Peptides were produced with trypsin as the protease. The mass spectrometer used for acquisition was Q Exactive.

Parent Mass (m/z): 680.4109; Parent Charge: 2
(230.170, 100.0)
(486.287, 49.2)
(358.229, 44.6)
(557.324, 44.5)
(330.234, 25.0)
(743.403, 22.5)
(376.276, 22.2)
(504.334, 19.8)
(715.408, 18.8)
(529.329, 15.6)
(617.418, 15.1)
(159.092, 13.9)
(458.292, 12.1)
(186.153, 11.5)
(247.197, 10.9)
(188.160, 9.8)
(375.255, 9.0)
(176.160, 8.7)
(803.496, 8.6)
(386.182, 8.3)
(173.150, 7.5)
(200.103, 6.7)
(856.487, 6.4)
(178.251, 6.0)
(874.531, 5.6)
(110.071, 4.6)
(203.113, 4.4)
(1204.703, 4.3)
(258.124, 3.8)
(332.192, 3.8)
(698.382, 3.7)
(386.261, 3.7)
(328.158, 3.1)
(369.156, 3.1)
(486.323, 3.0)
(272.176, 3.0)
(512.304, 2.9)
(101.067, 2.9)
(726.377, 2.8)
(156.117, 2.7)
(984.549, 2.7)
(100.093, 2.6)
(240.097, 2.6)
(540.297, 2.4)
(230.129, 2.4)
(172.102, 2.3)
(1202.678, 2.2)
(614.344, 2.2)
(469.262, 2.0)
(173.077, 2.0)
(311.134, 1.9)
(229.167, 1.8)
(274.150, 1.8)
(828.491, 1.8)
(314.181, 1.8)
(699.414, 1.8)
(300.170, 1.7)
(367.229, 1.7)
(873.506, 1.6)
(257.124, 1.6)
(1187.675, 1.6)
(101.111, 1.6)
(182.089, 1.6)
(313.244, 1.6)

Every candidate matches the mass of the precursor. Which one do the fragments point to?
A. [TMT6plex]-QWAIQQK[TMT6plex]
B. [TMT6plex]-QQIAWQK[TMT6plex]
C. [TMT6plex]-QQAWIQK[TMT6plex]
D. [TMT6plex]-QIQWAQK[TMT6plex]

Choice C, [TMT6plex]-QQAWIQK[TMT6plex].

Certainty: near certain
Marked peaks:
tag ion: 230.17
b2+: 486.29
b1+: 358.23
b3+: 557.32
a1+: 330.23
b4+: 743.40
y1+: 376.28
y2+: 504.33
a4+: 715.41
a3+: 529.33
y3+: 617.42
immonium W: 159.09
a2+: 458.29
y4+: 803.50
int. QAW: 386.18
int. QA: 200.10
b5+: 856.49
y5+: 874.53
int. AW: 258.12
y2-H2O+: 486.32
int. WI-CO: 272.18
b4-NH3+: 726.38
b6+: 984.55
b3-NH3+: 540.30
int. AW-CO: 230.13
b2-NH3+: 469.26
a5+: 828.49
int. WI: 300.17